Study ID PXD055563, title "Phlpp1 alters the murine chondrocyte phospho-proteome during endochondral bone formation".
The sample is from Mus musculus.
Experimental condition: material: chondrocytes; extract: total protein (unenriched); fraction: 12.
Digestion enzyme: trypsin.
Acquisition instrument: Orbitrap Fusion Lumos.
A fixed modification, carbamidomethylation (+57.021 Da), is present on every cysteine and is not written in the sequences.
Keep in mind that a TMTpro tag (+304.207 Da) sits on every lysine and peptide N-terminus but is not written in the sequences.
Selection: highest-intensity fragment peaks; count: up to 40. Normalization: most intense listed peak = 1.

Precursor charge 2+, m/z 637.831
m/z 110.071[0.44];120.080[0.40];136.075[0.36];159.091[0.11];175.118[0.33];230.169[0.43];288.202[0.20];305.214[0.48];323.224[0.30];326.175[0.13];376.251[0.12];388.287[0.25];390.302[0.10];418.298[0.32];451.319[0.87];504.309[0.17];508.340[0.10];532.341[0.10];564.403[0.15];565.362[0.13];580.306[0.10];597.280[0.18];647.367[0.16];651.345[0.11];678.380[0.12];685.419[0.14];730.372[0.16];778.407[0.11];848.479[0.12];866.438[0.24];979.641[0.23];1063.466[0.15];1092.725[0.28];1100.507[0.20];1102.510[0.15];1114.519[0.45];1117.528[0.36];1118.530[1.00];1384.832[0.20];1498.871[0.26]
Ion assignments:
  175.12 y1 +R
  597.28 y5
  418.30 b1 +L
  678.38 b3 +ME
  866.44 b5 +MG
  390.30 a1
  120.08 immonium F
  305.21 whole tag
Peptide: LMEMGFSR
Confidence: 0.95
Close rivals: none
Modifications: only the fixed ones
Formula: C49[13C]7H92N12[15N]2O15S2
Explained intensity: 21%
Cleavages seen: 4 of 7
Protein match: Ubiquitin-associated domain-containing protein 2 (Ubac2, Q8R1K1)
Protein positions: 314-321
Precursor neutral mass: 1273.647 Da